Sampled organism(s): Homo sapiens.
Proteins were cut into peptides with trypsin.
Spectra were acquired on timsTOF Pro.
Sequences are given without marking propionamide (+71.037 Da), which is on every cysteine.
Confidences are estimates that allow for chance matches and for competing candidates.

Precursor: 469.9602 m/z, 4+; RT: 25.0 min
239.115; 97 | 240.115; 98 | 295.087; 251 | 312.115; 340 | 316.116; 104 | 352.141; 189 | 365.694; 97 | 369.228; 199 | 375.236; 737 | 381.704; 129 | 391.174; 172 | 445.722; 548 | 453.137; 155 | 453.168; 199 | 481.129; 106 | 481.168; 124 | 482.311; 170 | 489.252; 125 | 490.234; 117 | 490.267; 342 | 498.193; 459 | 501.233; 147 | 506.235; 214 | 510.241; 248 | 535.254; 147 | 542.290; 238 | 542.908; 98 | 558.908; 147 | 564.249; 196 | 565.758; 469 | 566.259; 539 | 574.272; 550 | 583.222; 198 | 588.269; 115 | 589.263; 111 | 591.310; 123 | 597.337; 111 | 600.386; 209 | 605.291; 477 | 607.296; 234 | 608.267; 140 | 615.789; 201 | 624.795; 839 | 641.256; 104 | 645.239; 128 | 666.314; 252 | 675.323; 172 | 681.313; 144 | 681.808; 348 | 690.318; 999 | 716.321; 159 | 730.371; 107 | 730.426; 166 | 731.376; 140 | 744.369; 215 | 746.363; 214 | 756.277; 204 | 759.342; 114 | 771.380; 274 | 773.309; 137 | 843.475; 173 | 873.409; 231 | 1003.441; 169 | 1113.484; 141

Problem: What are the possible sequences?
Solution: WCHMTQEERDDSLR (secure, 99%)

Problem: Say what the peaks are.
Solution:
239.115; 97 [none] | 240.115; 98 [none] | 295.087; 251 [none] | 312.115; 340 [int CH] | 316.116; 104 [none] | 352.141; 189 [none] | 365.694; 97 [none] | 369.228; 199 [none] | 375.236; 737 [y3] | 381.704; 129 [none] | 391.174; 172 [none] | 445.722; 548 [y7 2+] | 453.137; 155 [none] | 453.168; 199 [none] | 481.129; 106 [none] | 481.168; 124 [none] | 482.311; 170 [none] | 489.252; 125 [none] | 490.234; 117 [none] | 490.267; 342 [y4] | 498.193; 459 [b3] | 501.233; 147 [y8-H2O 2+] | 506.235; 214 [y12 3+] | 510.241; 248 [y8 2+] | 535.254; 147 [none] | 542.290; 238 [none] | 542.908; 98 [none] | 558.908; 147 [none] | 564.249; 196 [y13 3+] | 565.758; 469 [y9-NH3 2+] | 566.259; 539 [y9-NH3 2+ isotope] | 574.272; 550 [y9 2+] | 583.222; 198 [none] | 588.269; 115 [y5-NH3] | 589.263; 111 [none] | 591.310; 123 [none] | 597.337; 111 [none] | 600.386; 209 [none] | 605.291; 477 [y5] | 607.296; 234 [none] | 608.267; 140 [none] | 615.789; 201 [y10-H2O 2+] | 624.795; 839 [y10 2+] | 641.256; 104 [none] | 645.239; 128 [none] | 666.314; 252 [none] | 675.323; 172 [none] | 681.313; 144 [y11-H2O 2+] | 681.808; 348 [y11-NH3 2+] | 690.318; 999 [y11 2+] | 716.321; 159 [none] | 730.371; 107 [none] | 730.426; 166 [none] | 731.376; 140 [none] | 744.369; 215 [y6-NH3] | 746.363; 214 [none] | 756.277; 204 [none] | 759.342; 114 [none] | 771.380; 274 [none] | 773.309; 137 [none] | 843.475; 173 [none] | 873.409; 231 [y7-NH3] | 1003.441; 169 [none] | 1113.484; 141 [none]

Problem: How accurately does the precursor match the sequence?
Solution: The calculated m/z comes out at 469.9571, for an error of +6.6 ppm.

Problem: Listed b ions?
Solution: b3.